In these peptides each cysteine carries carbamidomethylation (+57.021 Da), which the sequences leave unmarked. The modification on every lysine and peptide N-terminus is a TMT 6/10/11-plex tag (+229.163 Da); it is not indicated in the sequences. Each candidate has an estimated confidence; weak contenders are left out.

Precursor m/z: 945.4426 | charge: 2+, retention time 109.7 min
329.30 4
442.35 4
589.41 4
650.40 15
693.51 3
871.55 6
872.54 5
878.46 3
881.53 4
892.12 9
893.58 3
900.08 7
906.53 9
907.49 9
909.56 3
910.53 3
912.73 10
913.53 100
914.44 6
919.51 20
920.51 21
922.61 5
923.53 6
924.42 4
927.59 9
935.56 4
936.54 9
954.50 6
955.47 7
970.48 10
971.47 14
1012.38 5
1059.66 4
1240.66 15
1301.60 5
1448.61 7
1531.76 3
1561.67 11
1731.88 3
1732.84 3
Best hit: VLFCESCDTLTCR
Conf.: 85%
Mods: only the fixed ones
Molecular formula: C75[13C]4H129N20[15N]O26S3
Theoretical neutral mass: 1888.8684 Da
Explained intensity: 22%
Cleavages seen: 5 of 12
Source protein: Transcription intermediary factor 1-beta (TRIM28, Q13263)
Residues: 218-230
Species: Homo sapiens
Measured neutral mass: 1888.871 Da
Order taken from the database: C4-E5, S6-D8, T9-R13
Assigned peaks: [(1240.66, "b8"), (650.40, "y5"), (1561.67, "y12"), (936.54, "prec-H2O^2+"), (1448.61, "y11"), (1012.38, "y8"), (1301.60, "y10"), (329.30, "b1"), (589.41, "b3"), (442.35, "b2"), (878.46, "b5")]

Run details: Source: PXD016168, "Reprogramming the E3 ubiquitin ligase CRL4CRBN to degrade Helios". The sample is from Homo sapiens. Conditions of this sample: run type: fraction series; strain: Jurkat; material: cells; health: T-cell acute lymphoblastic leukemia cell line; time: 4 hours; tmt channels: vehicle (DMSO) x3, ALV1 1 µM, ALV2 1 µM; fraction: 24. Protease used: trypsin. The spectra come from Orbitrap Fusion Lumos, and fragmentation was by CID. The fragment scans are low resolution (about ±0.5 m/z).